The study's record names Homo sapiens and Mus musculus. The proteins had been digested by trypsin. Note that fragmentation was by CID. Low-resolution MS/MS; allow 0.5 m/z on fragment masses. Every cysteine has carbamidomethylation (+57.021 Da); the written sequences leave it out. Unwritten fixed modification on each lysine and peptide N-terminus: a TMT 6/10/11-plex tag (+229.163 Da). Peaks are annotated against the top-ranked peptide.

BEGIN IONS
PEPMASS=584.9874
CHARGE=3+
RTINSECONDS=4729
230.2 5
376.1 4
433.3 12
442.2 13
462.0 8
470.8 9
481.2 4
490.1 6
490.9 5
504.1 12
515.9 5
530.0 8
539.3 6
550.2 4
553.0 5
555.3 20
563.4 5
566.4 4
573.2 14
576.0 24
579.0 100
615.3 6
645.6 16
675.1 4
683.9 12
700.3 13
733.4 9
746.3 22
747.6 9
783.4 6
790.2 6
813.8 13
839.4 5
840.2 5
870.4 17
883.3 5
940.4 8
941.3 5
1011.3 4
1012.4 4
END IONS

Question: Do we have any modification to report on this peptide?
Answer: No modification to report.

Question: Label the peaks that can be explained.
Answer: 746.3 [y6]; 883.3 [y7 +H]; 442.2 [y7^2]; 940.4 [y8 +G]; 470.8 [y8^2]; 530.0 [b3 +DGQ]; 700.3 [b5 +LG]; 870.4 [b7 +LG]; 504.1 [b8^2 +H]; 683.9 [b11^2 +TEE]; 733.4 [b12^2 +V]; 433.3 [y7-18^2]; 615.3 [a4]; 579.0 [prec-18^3]; 941.3 [y8 iso1]

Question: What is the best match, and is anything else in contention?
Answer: DGQLGLGHTEEVLR
Confidence: very strong

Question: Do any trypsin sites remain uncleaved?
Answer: The peptide contains none.

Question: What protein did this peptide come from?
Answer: Secretion-regulating guanine nucleotide exchange factor (Sergef, Q80YD6, Mus musculus), residues 78 to 91.

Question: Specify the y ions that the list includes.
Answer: y6, y7 and y8.